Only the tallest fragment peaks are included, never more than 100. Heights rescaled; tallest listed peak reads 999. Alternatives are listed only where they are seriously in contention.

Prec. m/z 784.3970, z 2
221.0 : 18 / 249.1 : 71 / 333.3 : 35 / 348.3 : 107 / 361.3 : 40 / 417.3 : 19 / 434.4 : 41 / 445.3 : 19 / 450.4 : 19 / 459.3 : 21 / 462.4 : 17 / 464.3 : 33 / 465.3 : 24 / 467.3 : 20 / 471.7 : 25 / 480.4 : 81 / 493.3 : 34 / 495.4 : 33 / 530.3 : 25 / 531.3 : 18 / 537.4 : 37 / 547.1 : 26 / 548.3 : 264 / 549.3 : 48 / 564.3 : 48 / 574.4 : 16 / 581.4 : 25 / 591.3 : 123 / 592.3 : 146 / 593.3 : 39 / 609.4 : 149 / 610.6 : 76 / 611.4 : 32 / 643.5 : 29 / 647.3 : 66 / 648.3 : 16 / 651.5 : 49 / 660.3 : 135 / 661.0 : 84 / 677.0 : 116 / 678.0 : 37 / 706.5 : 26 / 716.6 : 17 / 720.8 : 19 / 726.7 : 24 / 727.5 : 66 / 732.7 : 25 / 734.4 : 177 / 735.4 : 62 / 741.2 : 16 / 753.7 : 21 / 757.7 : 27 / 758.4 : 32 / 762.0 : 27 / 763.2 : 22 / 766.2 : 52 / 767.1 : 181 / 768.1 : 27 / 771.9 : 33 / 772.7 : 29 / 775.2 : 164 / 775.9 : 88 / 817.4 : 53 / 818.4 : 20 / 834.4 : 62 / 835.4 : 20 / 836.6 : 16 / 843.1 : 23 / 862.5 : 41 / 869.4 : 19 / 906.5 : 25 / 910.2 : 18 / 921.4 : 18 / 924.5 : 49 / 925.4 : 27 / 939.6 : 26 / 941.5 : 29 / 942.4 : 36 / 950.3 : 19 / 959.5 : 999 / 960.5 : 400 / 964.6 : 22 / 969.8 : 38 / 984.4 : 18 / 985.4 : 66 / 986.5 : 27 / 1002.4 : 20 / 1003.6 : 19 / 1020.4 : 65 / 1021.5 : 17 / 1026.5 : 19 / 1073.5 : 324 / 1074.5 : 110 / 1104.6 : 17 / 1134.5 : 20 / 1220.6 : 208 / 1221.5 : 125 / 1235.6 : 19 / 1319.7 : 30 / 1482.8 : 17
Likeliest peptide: TFVFNPQSVNTGTR (confidence 99%)
Elemental formula: C69H106N20O22 | Mass error: +0.2 ppm | Matched intensity: 68% | Bonds covered: 10 of 13 | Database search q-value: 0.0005 | Residues the ladder does not order: T1-F2, G12-R14
Identified fragments:
  249.1 b2
  333.3 y3
  348.3 b3
  434.4 y4
  467.3 a4
  480.4 y9^2+
  530.3 y5-H2O
  537.4 y10^2+
  548.3 y5
  549.3 y5 isotope
  591.3 b5-H2O
  592.3 b5-NH3
  593.3 b5-NH3 isotope
  609.4 b5
  647.3 y6
  648.3 y6 isotope
  660.3 y12^2+
  706.5 b6
  734.4 y7
  735.4 y7 isotope
  775.2 prec-H2O^2+
  817.4 b7-NH3
  818.4 b7-NH3 isotope
  834.4 b7
  835.4 b7 isotope
  862.5 y8
  941.5 y9-H2O
  942.4 y9-NH3
  959.5 y9
  960.5 y9 isotope
  1002.4 b9-H2O
  1020.4 b9
  1021.5 b9 isotope
  1073.5 y10
  1074.5 y10 isotope
  1134.5 b10
  1220.6 y11
  1221.5 y11 isotope
  1235.6 b11
  1319.7 y12

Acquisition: The study's record names Bathymodiolus thermophilus and Bathymodiolus azoricus. Sample details: material: gill tissue. The proteins underwent trypsin digestion. Expect fragment mass errors of up to 0.5 m/z.